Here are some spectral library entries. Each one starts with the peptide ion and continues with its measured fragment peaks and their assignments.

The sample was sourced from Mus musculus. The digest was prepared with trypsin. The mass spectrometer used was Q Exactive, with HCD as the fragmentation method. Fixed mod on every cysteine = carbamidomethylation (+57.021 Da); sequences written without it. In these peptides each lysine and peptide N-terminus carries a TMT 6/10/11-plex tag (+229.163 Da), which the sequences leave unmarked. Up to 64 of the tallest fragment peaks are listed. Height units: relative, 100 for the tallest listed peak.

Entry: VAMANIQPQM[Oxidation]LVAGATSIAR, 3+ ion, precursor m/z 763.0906
101.071:12.5 "Q immonium"
102.055:4.5
110.072:23.0
115.087:10.2
120.081:21.0
136.076:14.6
159.092:9.6
175.119:16.9 "y1"
176.160:4.7
183.149:15.9
188.160:6.2
198.124:6.6
211.144:6.5
212.103:4.7
226.119:34.6
230.170:78.4 "whole tag"
242.150:5.5
246.156:4.6 "y2"
248.181:32.7
301.207:4.9
301.244:7.1 "a1"
309.156:4.5
315.259:5.8
329.239:14.4 "b1"
343.254:13.6
373.154:27.4 "int PQM[Oxidation]"
376.276:39.5
400.276:22.3 "b2"
456.338:5.0
473.328:5.7
486.238:10.8 "int PQM[Oxidation]L"
489.360:5.6
490.319:11.5
531.316:28.6 "b3"
532.819:6.5
602.353:25.5 "b4"
642.880:7.6
653.382:14.7
656.877:5.8
675.380:24.1 "y7"
688.402:7.3 "a5"
699.421:12.4
713.419:6.9
716.396:100.0 "b5"
724.455:10.7
746.415:50.3 "y8"
766.466:7.2
801.487:7.4 "a6"
818.486:4.5
818.987:5.4
829.480:30.2 "b6"
845.483:29.4 "y9"
863.519:27.1
930.546:5.0
957.539:40.5 "b7"
958.565:15.2 "y10"
1041.606:15.3 "y11-CH4SO"
1066.112:9.3
1067.618:11.6
1105.601:4.8 "y11"
1266.717:33.9 "y13-CH4SO"
1330.712:6.0 "y13"
1397.834:7.4
1425.830:4.5
Estimated probability: 99%

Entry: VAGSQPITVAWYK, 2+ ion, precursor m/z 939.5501
101.071:2.3 "Q immonium"
136.076:1.5 "Y immonium"
159.092:9.7 "W immonium"
173.150:6.3
176.160:5.0
183.149:8.8 "int PI-CO"
186.153:7.3
188.160:7.1
201.124:2.1 "int TV"
211.144:4.8 "int PI"
215.114:2.1
216.098:2.0 "int SQ"
229.167:1.9
230.170:100.0 "whole tag"
248.181:1.9
258.124:1.4 "int AW"
272.161:1.6 "int TVA"
294.181:8.4 "int PIT-H2O"
301.244:29.3 "a1"
305.982:1.2
312.192:8.9 "int PIT"
326.146:1.5
329.239:41.1 "b1"
372.281:2.1 "a2"
376.276:30.3 "y1"
393.249:2.2
400.276:17.5 "b2"
411.260:4.1 "int PITV"
457.297:17.2 "b3"
464.287:2.0
482.297:3.8 "int PITVA"
492.290:1.4
516.334:11.3 "a4"
526.318:4.6 "b4-H2O"
539.339:31.4 "y2"
543.344:1.2
544.308:1.8
544.330:27.7 "b4"
561.356:15.7
644.393:17.0 "a5"
654.377:8.1 "b5-H2O"
672.388:55.1 "b5"
725.419:21.7 "y3"
769.441:4.3 "b6"
796.456:20.6 "y4"
817.467:1.3
854.529:1.6 "a7"
882.526:8.1 "b7"
895.525:7.4 "y5"
918.535:1.2
930.542:1.2 "parent-H2O++"
955.578:1.5 "a8"
965.560:5.2 "b8-H2O"
983.571:8.2 "b8"
996.571:12.0 "y6"
1064.628:4.2 "b9-H2O"
1082.638:4.5 "b9"
1153.677:9.4 "b10"
1206.709:14.1 "y8"
1312.769:1.5
1549.856:2.1 "y12"
1550.863:2.9 "y12 13C"
1721.958:1.9
1723.972:5.9
Estimated probability: 99%

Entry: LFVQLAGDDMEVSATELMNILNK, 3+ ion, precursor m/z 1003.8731
104.053:15.2 "M immonium"
110.072:6.0
145.630:4.3
159.076:3.8 "int SA"
169.133:5.1
223.889:28.4
228.134:5.3 "int VQ"
230.170:78.3 "whole tag"
242.113:4.6
246.090:5.1 "int MN"
247.074:6.7 "int DM"
255.140:3.8
261.090:17.2 "int ME"
284.124:4.1
288.082:6.8 "int GDD"
315.259:4.6 "a1"
343.254:19.3 "b1"
359.119:17.2 "int AGDD"
359.175:5.9 "int LMN"
359.228:4.3
376.115:4.5 "int DME"
376.275:46.6 "y1"
393.210:4.9
400.260:3.8
400.275:4.1
415.770:27.3 "y5++"
433.297:4.0
443.734:7.7
451.289:35.4
457.209:4.4
472.204:5.2
479.799:7.0
490.319:90.3 "b2"
548.165:5.2
548.924:4.2
549.855:3.9
589.389:36.1 "b3"
594.827:7.8
603.402:88.5 "y3"
613.384:4.2
619.201:6.0
627.633:3.9
716.364:4.1
716.486:18.6 "y4"
717.449:90.6 "b4"
724.867:4.3
726.468:4.3
813.499:8.6 "b5-NH3"
830.531:100.0 "b5"
853.844:4.8
901.569:51.3 "b6"
944.539:5.5 "y6-NH3"
958.590:8.9 "b7"
961.568:23.5 "y6"
1073.617:24.3 "b8"
1074.659:4.7 "y7"
1092.630:3.9
1188.644:52.2 "b9"
1319.683:6.4 "b10"
1420.723:5.5 "a11"
1444.791:4.5 "y11-H2O"
1448.732:27.3 "b11"
1547.794:6.2 "b12"
2779.341:4.7
Estimated probability: 99%